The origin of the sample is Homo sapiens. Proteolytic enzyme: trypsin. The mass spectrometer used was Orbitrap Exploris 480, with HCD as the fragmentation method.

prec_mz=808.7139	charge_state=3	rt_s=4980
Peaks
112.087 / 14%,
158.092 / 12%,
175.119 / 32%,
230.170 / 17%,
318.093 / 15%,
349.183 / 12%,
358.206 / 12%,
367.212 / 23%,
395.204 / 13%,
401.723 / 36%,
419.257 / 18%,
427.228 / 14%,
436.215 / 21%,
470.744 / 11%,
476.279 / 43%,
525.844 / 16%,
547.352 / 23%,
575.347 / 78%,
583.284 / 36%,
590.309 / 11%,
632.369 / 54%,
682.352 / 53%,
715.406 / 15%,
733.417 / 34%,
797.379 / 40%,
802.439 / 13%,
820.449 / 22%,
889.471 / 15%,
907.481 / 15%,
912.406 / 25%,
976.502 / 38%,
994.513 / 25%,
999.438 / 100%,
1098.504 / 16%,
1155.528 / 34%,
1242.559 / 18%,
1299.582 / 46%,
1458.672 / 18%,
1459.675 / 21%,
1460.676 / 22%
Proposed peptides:
1. (+304.21)-NGVGTSSSMGSGVSDDVFSSSR	very high, 99%
Modifications: a TMTpro tag on the N-terminus
Molecular formula: C91[13C]7H159N27[15N]2O40S
Precursor error: +0.1 ppm
Cleavages seen: 20 of 21
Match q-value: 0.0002
Observed mass: 2423.120 Da
Residues the ladder does not order: none
Labelled peaks: y(9) at 999.438 | b(3) at 575.347 | b(4) at 632.369 | y(6) at 682.352 | y(13) at 1299.582 | b(2) at 476.279 | y(7) at 797.379 | b(8)-H2O at 976.502 | y(5) at 583.284 | b(5) at 733.417 | y(11) at 1155.528 | y(1) at 175.119 | y(8) at 912.406 | b(8) at 994.513 | a(3) at 547.352 | b(6) at 820.449 | y(4) at 436.215 | b(1) at 419.257 | y(12) at 1242.559 | y(10) at 1098.504 | b(7)-H2O at 889.471 | b(5)-H2O at 715.406 | int. SDD at 318.093 | b(7) at 907.481 | imm. R-NH3 at 112.087 | b(6)-H2O at 802.439 | y(1)-NH3 at 158.092 | y(3) at 349.183